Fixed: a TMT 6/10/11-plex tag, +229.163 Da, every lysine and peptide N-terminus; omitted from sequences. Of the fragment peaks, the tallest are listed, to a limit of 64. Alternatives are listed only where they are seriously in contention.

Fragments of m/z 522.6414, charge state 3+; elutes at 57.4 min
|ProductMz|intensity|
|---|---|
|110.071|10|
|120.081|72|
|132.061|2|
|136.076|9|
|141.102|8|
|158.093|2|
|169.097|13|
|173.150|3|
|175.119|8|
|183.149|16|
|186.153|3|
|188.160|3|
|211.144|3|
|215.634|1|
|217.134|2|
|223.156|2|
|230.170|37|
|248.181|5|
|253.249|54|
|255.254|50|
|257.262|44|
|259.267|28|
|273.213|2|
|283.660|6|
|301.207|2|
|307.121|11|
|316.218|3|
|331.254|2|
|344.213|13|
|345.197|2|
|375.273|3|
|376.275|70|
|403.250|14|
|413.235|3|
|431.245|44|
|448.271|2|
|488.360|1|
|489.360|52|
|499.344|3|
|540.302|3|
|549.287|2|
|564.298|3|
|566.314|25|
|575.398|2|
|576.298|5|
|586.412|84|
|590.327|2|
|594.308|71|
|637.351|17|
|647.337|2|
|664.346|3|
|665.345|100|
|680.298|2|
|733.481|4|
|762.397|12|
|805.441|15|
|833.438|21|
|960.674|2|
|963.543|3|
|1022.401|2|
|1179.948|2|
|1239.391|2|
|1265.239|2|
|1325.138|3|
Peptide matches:
- NSYAPAFPLK	99%
Elemental formula: C69[13C]8H118N14[15N]2O18
Theoretical neutral mass: 1564.9019 Da
Precursor error: +0.3 ppm
Intensity explained: 71%
From protein: Oxidoreductase glyr1 (KIW84_045388, A0A9D5AX55)
Position in protein: 224-233
Protein's organism: Pisum sativum
Stretches of unproven order: none
Fragment matches: 665.345 = b4 | 586.412 = y3 | 120.081 = imm(F) | 594.308 = b3 | 376.275 = y1 | 489.360 = y2 | 431.245 = b2 | 230.170 = whole tag | 566.314 = a3 | 833.438 = b6 | 637.351 = a4 | 183.149 = internal PL-CO | 805.441 = a6 | 403.250 = a2 | 169.097 = internal AP | 344.213 = b1 | 762.397 = b5 | 136.076 = imm(Y) | 141.102 = internal AP-CO | 576.298 = b3-H2O | 733.481 = y4 | 316.218 = a1 | 211.144 = internal PL | 413.235 = b2-H2O | 647.337 = b4-H2O

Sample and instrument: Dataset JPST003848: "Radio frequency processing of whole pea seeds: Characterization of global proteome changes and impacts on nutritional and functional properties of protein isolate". In terms of species, the sample is from Lathyrus oleraceus subsp. oleraceus. Sample conditions: material: seed protein isolate. Digestion protease: trypsin. The instrument was Q Exactive.